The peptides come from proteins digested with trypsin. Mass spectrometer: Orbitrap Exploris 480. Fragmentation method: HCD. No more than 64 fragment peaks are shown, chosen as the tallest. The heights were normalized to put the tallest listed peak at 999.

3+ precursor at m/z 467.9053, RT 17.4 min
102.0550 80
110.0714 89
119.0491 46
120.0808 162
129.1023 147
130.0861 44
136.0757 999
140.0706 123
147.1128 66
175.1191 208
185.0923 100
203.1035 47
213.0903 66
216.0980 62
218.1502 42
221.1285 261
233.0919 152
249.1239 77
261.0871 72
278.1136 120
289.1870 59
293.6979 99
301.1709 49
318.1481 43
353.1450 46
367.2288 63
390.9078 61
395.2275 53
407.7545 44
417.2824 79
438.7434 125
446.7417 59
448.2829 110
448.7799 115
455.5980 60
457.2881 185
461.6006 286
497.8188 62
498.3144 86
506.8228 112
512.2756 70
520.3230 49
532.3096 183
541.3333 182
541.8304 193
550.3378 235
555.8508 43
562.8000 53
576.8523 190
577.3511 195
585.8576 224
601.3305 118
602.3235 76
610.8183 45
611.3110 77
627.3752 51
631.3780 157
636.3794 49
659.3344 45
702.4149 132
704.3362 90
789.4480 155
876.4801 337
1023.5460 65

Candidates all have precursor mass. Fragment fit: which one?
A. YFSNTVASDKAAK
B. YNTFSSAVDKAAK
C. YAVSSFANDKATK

B, which is YNTFSSAVDKAAK.

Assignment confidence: 99%
Assigned peaks: 136.0757 imm(Y), 876.4801 y9, 532.3096 y5, 120.0808 imm(F), 631.3780 y6, 789.4480 y8, 129.1023 y1-H2O, 702.4149 y7, 438.7434 y9++, 278.1136 b2, 417.2824 y4, 611.3110 y12-NH3++, 261.0871 b2-NH3, 512.2756 y10++, 147.1128 y1, 1023.5460 y10, 289.1870 y3, 562.8000 y11++, 395.2275 y8++, 610.8183 y12-H2O++, 130.0861 y1-NH3, 218.1502 y2